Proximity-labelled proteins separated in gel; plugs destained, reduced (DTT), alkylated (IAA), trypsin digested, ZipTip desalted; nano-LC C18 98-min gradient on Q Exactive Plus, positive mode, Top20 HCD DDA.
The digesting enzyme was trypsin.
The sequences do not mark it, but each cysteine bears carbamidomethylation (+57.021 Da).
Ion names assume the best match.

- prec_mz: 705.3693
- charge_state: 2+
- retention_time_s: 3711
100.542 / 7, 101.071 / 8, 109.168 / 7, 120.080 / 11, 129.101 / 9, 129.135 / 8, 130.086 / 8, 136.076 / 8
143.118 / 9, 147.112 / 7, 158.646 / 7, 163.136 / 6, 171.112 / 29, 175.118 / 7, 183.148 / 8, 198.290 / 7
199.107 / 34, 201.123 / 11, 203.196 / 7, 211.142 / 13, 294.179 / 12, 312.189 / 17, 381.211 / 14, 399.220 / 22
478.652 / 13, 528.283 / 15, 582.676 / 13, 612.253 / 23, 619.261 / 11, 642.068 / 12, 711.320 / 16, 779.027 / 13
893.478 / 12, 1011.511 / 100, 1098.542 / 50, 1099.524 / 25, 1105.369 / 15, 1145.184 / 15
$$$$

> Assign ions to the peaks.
{"147.112": "y_1", "294.179": "y_2", "528.283": "y_4", "1011.511": "y_9", "1098.542": "y_10", "199.107": "b_2", "312.189": "b_3", "399.220": "b_4", "129.101": "y_1-H2O", "130.086": "y_1-NH3", "381.211": "b_4-H2O", "171.112": "a_2", "183.148": "PL-CO internal", "201.123": "LS internal", "211.142": "PL internal", "120.080": "imm F", "136.076": "imm Y"}

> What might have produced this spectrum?
TPLSPADTVAYFK (confidence 99%)